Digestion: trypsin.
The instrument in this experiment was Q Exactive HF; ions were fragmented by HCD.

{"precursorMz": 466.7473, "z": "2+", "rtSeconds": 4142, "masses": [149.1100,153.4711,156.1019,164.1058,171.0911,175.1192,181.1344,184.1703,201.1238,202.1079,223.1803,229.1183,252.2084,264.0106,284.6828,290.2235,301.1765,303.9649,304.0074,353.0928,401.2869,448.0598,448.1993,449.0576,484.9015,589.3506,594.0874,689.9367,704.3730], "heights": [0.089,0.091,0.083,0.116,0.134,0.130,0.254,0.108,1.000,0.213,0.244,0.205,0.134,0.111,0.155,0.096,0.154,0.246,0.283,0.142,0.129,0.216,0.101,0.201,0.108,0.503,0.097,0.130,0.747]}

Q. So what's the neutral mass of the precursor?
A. Mass (neutral) 931.480 Da, computed as (m/z − 1.00728) × 2.

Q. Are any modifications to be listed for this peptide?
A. No modifications to list.

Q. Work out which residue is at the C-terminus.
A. R, arginine.

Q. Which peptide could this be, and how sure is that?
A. DLDGMILR
Est. probability: 95%

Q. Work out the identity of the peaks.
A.
m/z 175.1192: y1
m/z 201.1238: a2
m/z 229.1183: b2
m/z 401.2869: y3
m/z 589.3506: y5
m/z 704.3730: y6

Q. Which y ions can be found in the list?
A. y1, y3, y5 and y6.

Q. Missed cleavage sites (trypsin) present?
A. The peptide contains none.

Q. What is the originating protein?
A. Adrenodoxin, mitochondrial (fdx1, E7F7J1), residues 145 to 152.